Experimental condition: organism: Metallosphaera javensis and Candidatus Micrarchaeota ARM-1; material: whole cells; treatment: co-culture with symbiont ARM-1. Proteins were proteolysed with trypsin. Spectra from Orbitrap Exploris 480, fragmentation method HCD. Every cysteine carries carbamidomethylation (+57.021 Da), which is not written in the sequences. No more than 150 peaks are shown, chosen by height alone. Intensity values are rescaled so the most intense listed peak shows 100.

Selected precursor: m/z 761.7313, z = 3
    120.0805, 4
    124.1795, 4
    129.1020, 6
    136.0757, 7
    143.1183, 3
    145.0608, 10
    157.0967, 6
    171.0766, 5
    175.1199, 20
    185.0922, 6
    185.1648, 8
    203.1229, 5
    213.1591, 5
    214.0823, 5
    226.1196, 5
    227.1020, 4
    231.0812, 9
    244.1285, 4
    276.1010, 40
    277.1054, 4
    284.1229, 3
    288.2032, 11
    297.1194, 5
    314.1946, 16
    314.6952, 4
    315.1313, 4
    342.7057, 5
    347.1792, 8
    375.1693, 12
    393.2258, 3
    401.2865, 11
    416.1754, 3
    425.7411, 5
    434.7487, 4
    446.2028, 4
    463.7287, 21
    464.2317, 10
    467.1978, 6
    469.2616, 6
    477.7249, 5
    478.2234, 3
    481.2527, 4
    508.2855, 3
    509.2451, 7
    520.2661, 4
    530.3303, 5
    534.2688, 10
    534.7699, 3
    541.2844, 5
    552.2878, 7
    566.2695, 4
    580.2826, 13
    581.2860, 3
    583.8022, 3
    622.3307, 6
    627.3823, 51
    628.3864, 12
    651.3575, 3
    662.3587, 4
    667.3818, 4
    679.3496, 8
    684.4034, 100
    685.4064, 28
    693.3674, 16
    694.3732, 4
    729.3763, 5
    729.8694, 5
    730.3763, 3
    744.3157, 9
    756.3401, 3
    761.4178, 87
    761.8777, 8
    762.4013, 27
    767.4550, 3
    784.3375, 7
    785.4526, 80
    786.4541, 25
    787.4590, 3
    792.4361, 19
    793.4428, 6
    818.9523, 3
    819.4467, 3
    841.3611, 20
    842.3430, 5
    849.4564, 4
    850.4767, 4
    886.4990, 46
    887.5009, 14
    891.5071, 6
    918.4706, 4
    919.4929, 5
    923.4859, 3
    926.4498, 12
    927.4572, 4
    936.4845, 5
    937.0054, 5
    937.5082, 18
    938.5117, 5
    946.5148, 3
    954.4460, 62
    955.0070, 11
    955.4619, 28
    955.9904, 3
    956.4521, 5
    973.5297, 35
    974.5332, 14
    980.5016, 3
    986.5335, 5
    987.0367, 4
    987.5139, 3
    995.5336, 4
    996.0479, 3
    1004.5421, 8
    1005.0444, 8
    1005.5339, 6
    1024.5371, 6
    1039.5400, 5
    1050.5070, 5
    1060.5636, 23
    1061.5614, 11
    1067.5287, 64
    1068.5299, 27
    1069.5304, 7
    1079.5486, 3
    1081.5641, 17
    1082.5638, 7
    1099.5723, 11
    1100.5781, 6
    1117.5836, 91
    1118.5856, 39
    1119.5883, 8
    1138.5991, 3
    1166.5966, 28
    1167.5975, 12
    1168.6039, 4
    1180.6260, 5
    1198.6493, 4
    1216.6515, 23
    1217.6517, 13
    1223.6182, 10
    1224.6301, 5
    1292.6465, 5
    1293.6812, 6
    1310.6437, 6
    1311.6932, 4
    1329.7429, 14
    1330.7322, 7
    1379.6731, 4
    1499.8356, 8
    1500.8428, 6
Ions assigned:
175.12 y1 +R
288.20 y2 +L
401.29 y3 +I
530.33 y4 +E
627.38 y5 +P
314.19 y5(2+)
684.40 y6 +G
342.71 y6(2+)
785.45 y7 +T
393.23 y7(2+)
886.50 y8 +T
973.53 y9 +S
1060.56 y10 +S
1117.58 y11 +G
1216.65 y12 +V
1329.74 y13 +L
1499.84 y15 +GI
818.95 y16(2+) +H
919.49 y18(2+) +NS
955.01 y19(2+) +A
1004.54 y20(2+) +V
145.06 b2 +SG
276.10 b3 +M
375.17 b4 +V
446.20 b5 +A
784.34 b8 +NSH
841.36 b9 +G
954.45 b10 +I
477.72 b10(2+)
1067.53 b11 +L
534.27 b11(2+)
1166.60 b12 +V
583.80 b12(2+)
1223.62 b13 +G
1310.64 b14 +S
667.38 y6-NH3
434.75 y8-H2O(2+)
1099.57 y11-H2O
1198.65 y12-H2O
995.53 y20-H2O(2+)
1050.51 b11-NH3
1292.65 b14-H2O
1379.67 b15-H2O
756.34 a8
926.45 a10
1039.54 a11
1138.60 a12
129.10 internal VG-CO
157.10 internal VG
185.16 internal LV-CO
213.16 internal LV
226.12 internal VGS-H2O
227.10 internal PE
244.13 internal VGS
284.12 internal GPE
277.11 b3 iso1
314.70 y5(2+) iso1
478.22 b10(2+) iso1
534.77 b11(2+) iso1
628.39 y5 iso1
685.41 y6 iso1
786.45 y7 iso1
787.46 y7 iso2
819.45 y16(2+) iso1
887.50 y8 iso1
927.46 a10 iso1
974.53 y9 iso1
1005.04 y20(2+) iso1
1061.56 y10 iso1
1068.53 b11 iso1
1069.53 b11 iso2
1100.58 y11-H2O iso1
1118.59 y11 iso1
1119.59 y11 iso2
1167.60 b12 iso1
1168.60 b12 iso2
1217.65 y12 iso1
1224.63 b13 iso1
1500.84 y15 iso1
ID: SGMVANSHGILVGSSTTGPEILR [99%]
Molecular formula: C96H163N29O33S
Calculated mass: 2282.1689 Da
Mass error: +1.4 ppm
Residues whose order the peaks leave open: S1-G2, N6-S7